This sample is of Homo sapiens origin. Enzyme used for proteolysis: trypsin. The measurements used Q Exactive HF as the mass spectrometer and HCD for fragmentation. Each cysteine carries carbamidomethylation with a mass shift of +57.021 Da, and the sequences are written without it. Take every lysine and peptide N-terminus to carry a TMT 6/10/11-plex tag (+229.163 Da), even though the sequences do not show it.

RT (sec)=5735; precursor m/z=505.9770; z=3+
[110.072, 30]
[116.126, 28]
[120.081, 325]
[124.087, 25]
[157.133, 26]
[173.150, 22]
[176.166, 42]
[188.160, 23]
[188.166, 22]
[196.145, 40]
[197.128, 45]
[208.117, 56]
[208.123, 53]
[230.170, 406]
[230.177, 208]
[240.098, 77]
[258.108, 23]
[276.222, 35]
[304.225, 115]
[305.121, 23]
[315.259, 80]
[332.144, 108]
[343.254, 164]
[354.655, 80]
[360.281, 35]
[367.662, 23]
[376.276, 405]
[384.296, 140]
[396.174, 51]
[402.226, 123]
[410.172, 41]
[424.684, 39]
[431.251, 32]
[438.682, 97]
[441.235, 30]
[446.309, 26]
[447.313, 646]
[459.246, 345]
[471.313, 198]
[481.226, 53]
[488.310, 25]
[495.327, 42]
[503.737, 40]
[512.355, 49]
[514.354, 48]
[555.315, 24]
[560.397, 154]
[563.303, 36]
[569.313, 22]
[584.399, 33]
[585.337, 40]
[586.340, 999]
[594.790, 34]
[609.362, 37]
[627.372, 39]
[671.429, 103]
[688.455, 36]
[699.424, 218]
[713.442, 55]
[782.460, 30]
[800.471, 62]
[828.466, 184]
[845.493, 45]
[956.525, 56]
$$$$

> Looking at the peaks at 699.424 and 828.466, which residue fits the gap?
For a gap of 129.042, the match is glutamate (E), with residue mass 129.043.

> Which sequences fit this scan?
IQDLEQLAK
Conf.: almost certain

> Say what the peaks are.
230.17 whole tag, 240.10 internal EQ-H2O, 258.11 internal EQ, 315.26 a1, 343.25 b1, 376.28 y1, 447.31 y2, 471.31 b2, 560.40 y3, 569.31 b3-NH3, 586.34 b3, 671.43 y4-NH3, 688.46 y4, 699.42 b4, 800.47 y5-NH3, 828.47 b5, 956.53 b6

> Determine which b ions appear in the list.
b1, b2, b3, b4, b5 and b6.

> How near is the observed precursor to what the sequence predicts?
From the calculated m/z, 505.9764, an error of +1.2 ppm follows.

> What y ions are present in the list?
y1, y2, y3 and y4.

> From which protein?
Vesicle transport protein SEC20 (BNIP1, Q12981), residues 58 to 66.